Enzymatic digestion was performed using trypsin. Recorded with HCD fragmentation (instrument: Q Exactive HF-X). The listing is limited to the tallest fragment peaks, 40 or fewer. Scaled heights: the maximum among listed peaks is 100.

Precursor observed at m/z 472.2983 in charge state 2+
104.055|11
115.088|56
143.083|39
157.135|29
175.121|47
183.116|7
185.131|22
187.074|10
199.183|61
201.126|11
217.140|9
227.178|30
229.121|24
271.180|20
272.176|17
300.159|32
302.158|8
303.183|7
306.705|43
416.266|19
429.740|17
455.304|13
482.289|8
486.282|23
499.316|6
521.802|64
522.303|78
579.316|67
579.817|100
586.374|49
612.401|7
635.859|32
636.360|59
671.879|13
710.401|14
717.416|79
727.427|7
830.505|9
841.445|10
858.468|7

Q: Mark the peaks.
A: 175.121 -> y1 | 303.183 -> y3 | 416.266 -> y4 | 586.374 -> y6 | 717.416 -> y7 | 830.505 -> y8 | 227.178 -> b2 | 199.183 -> a2 | 302.158 -> int(LMG) | 104.055 -> Imm-M

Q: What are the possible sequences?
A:
#1 LLMGILAGR: 0.99
Looks chimeric with: AALDALMDIARPR, charge 3, m/z 471.60; its peaks: 143.083 -> b2 | 272.176 -> y2 | 499.316 -> y4 | 612.401 -> y5 | 727.427 -> y6 | 858.468 -> y7